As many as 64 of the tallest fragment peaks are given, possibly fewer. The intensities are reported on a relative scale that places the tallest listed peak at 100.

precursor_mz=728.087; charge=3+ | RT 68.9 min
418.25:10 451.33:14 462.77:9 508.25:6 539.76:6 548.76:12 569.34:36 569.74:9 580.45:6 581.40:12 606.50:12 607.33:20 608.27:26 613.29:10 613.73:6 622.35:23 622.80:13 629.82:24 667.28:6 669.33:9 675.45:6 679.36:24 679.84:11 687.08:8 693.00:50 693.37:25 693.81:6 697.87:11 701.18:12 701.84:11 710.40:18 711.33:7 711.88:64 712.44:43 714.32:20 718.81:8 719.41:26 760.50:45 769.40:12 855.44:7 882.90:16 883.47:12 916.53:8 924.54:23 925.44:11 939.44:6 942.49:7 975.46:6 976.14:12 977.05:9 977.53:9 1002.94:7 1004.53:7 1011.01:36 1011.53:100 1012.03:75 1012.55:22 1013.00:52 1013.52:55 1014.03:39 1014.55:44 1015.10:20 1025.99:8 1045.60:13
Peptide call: (+304.21)-LNLDGVEGRPGVYGK(+304.21)
Confidence: 98%
Lower-ranked matches: none found
Mods: a TMTpro tag on the N-terminus and a TMTpro tag on K15
Elemental formula: C85[13C]14H162N22[15N]4O28
Calculated monoisotopic mass: 2181.2403 Da
Bond coverage: 8 of 14
Ion assignments:
- y11^2+, 711.88
- b4, 760.50
- y8^2+, 569.34
- b9^2+, 629.82
- y6, 924.54
- y14^2+, 882.90
- y1, 451.33
- b7, 1045.60
- y12^2+, 769.40
- y6 iso1, 925.44
- b1, 418.25
- b6, 916.53
- y2, 508.25

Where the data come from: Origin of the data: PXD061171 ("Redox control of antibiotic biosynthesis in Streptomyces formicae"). Sample: Streptomyces formicae. Conditions of this sample: material: whole-cell biomass; medium: SFM agar; time: 5 days growth. The protein sample was treated with trypsin for digestion. Which instrument and fragmentation? Orbitrap Eclipse and CID. Fragment m/z values are accurate only to about 0.5.